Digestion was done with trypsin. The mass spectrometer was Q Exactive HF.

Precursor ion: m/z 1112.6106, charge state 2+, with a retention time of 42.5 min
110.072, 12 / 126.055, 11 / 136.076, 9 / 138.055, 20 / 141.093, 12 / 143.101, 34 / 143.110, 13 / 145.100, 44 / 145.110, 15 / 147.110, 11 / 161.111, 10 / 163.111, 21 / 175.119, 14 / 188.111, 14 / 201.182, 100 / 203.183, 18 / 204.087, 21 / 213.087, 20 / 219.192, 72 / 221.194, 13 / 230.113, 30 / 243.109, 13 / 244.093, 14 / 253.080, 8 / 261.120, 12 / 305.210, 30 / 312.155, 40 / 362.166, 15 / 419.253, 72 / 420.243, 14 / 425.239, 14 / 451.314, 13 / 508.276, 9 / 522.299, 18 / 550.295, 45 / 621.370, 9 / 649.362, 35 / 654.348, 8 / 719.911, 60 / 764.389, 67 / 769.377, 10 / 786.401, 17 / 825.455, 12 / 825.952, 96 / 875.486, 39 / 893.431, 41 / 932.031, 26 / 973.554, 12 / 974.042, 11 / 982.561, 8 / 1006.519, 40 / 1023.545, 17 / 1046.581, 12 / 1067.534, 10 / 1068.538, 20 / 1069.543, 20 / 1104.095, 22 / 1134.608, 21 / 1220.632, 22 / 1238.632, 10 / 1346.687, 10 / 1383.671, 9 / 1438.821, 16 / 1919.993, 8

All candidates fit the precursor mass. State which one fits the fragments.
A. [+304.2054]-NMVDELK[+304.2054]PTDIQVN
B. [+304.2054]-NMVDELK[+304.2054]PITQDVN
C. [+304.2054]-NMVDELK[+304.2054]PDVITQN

It's C: [+304.2054]-NMVDELK[+304.2054]PDVITQN.

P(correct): 0.99
Matched peaks:
ion	m/z
b9^2	825.952
b1	419.253
b4	764.389
b7^2	719.911
b2	550.295
b5	893.431
b6	1006.519
PDV internal	312.155
b10^2	875.486
b3	649.362
TQ internal	230.113
tag ion	305.210
b11^2	932.031
p-NH3^2	1104.095
PD internal	213.087
a2	522.299
y7	786.401
b7	1438.821
y3	362.166
y2-NH3	244.093
PDVI internal	425.239
y2-H2O	243.109
b12-H2O^2	973.554
y2	261.120
b13^2	1046.581
b12-NH3^2	974.042
y7-NH3	769.377
a3	621.370
PDVITQ internal	654.348
b12^2	982.561